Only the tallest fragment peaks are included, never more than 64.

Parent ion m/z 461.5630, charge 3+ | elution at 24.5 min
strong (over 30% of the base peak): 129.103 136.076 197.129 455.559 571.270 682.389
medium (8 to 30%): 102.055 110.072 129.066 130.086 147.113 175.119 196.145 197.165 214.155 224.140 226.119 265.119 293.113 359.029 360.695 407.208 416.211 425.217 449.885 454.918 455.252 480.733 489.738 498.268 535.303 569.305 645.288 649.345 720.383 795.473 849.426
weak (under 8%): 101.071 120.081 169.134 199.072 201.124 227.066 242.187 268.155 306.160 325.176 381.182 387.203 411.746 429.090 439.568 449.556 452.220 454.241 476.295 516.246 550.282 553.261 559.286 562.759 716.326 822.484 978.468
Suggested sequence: QIYEEANKTMR (confident, 99%)
Protein: Crooked neck-like protein 1 (CRNKL1, Q9BZJ0)
Protein positions: 733-743
Precursor neutral mass: 1381.667 Da
Order not shown by the fragments: Q1-I2
Ions assigned:
- 101.071: a1
- 102.055: imm E
- 136.076: imm Y
- 175.119: y1
- 214.155: a2
- 224.140: b2-18
- 265.119: int(YE-28)
- 268.155: y4^2
- 293.113: int(YE)
- 306.160: y2
- 325.176: y5^2
- 360.695: y6^2
- 381.182: y9^3
- 387.203: b3-18
- 407.208: y3
- 416.211: y7-18^2
- 425.217: y7^2
- 455.559: precursor-18^3
- 480.733: y8-18^2
- 489.738: y8^2
- 516.246: b4-18
- 535.303: y4
- 562.759: y9-17^2
- 571.270: y9^2
- 645.288: b5-18
- 649.345: y5
- 716.326: b6-18
- 720.383: y6
- 849.426: y7
- 978.468: y8

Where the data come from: The material is from Homo sapiens. Sample details: strain: K562; material: nuclear fraction; extract: total protein; method: nanoLC-MS/MS Q Exactive Plus, data-dependent. Protease: trypsin. Dissociation method: HCD.